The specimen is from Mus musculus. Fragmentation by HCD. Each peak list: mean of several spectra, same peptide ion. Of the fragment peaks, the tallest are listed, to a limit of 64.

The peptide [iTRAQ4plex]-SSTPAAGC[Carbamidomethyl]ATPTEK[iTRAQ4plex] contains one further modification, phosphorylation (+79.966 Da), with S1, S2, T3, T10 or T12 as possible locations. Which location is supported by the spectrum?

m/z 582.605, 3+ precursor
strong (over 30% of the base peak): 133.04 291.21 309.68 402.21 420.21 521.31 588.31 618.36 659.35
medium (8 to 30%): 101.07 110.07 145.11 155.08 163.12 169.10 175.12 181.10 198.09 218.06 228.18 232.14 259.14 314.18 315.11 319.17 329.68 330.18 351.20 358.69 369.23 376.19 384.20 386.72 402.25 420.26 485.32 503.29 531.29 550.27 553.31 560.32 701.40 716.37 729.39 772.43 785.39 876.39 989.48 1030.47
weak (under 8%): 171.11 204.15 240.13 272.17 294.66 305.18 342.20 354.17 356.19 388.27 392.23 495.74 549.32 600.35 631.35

It is T10, and not T12, that fits y4++ at 309.68, y3 at 521.31 and y4 at 618.36. There is a fit between b5 at 588.31, b6 at 659.35 and b7 at 716.37 and T10, and none between b5 at 588.31, b6 at 659.35 and b7 at 716.37 and T3. It is T10, and not S2, that fits b5 at 588.31, b6 at 659.35 and b7 at 716.37. With the modification at T10, the peptide reads [iTRAQ4plex]-SSTPAAGC[Carbamidomethyl]AT[Phospho]PTEK[iTRAQ4plex].

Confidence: confident
Fragment matches: b5 588.31, y1 291.21, y4 618.36, y3 521.31, imm. C(cam) 133.04, b6 659.35, y4++ 309.68, b7 716.37, y5-H3PO4 701.40, y5-H3PO4++ 351.20, whole tag 145.11, y6-H3PO4 772.43, y6-H3PO4++ 386.72, a5 560.32, b1 232.14, int. PA 169.10, int. GC[Carbamidomethyl] 218.06, y8-H3PO4 989.48, y2-H2O 402.25, y3-H2O 503.29, b2 319.17, a6 631.35, int. PAA 240.13, y4-H2O 600.35, a1 204.15, a3 392.23